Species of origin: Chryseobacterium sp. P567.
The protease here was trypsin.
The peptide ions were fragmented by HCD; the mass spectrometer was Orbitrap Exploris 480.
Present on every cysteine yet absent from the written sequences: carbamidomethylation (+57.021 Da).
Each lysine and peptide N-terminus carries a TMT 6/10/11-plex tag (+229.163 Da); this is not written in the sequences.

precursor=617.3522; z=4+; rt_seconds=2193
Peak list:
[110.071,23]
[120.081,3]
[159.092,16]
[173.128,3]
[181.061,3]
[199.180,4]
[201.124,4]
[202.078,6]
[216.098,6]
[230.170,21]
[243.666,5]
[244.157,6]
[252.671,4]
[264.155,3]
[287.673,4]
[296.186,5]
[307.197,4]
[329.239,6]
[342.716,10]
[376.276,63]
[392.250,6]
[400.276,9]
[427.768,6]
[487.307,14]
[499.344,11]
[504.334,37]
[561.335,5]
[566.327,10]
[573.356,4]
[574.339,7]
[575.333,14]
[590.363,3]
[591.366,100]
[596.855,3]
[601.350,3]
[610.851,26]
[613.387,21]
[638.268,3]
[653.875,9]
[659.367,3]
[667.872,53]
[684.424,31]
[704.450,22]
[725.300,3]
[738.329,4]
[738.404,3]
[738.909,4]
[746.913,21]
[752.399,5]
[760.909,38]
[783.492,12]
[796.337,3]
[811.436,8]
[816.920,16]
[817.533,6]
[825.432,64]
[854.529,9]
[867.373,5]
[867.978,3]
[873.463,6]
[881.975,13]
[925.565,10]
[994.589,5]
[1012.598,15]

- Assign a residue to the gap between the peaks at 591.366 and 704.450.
  Between the peaks lies a gap of 113.084, matching leucine or isoleucine (L/I), for which the residue mass is 113.084.

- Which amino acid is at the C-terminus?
  That is lysine (K).

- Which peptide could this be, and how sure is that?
  1. VAVNAVAASHANWELLSQK | confident, 99%

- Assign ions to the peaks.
  591.366,y3
825.432,b14(2+)
376.276,y1
667.872,b12(2+)
760.909,b13(2+)
504.334,y2
684.424,b5
610.851,b11(2+)
110.071,Imm-H
704.450,y4
230.170,tag ion
613.387,b4
816.920,b14-17(2+)
159.092,Imm-W
1012.598,b9
487.307,y2-17
575.333,b10(2+)
881.975,b15(2+)
783.492,b6
499.344,b3
566.327,b10-18(2+)
925.565,b8
400.276,b2
854.529,b7
574.339,y3-17
817.533,y5
216.098,internal SQ
244.157,y2-17(2+)
873.463,b15-17(2+)
329.239,b1
296.186,y3(2+)
752.399,b13-17(2+)
994.589,b9-18
287.673,y3-17(2+)
252.671,y2(2+)
573.356,y3-18
201.124,internal LS
659.367,y9(2+)
173.128,internal LS-28

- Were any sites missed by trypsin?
  None.

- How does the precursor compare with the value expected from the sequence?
  The expected m/z is 617.3522, making the error 0.0 ppm.

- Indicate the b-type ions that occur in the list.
  b1, b2, b3, b4, b5, b6, b7, b8, b9, b10, b11, b12, b13, b14 and b15.